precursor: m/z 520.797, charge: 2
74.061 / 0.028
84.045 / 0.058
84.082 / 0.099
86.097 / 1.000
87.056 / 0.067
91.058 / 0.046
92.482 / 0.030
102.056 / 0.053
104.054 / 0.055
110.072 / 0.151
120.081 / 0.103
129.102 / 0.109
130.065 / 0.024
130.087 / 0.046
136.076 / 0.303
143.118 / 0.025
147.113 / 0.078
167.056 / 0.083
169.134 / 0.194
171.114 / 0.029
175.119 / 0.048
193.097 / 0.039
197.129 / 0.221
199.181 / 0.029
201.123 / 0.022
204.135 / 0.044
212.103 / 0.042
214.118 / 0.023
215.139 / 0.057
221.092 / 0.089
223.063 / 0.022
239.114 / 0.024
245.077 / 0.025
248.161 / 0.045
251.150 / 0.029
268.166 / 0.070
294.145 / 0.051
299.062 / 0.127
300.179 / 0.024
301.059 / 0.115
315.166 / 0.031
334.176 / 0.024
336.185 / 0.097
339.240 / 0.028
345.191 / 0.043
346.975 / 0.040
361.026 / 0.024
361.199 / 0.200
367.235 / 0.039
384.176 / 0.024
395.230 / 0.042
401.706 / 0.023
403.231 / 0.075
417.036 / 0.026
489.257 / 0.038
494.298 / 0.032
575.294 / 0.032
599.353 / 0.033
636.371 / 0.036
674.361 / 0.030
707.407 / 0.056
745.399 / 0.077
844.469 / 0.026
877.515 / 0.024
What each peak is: 175.12: y(1); 361.20: y(2); 575.29: y(4); 674.36: y(5); 745.40: y(6); 844.47: y(7); 197.13: b(2); 367.24: b(4); 169.13: a(2); 339.24: a(4)
Putative peptide: VPVAVVDWR (95%)
Modifications: none
Formula: C49H77N13O12
Theoretical neutral mass: 1039.5815 Da
Matched intensity: 19%
Observed mass: 1039.579 Da
Residues whose order the peaks leave open: V1-P2, V6-D7

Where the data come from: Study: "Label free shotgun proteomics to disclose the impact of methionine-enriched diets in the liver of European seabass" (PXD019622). Sample species: Dicentrarchus labrax. Sample conditions: material: liver; time: 85 days of feeding. The digest was prepared with trypsin. Instrument for these spectra: Q Exactive.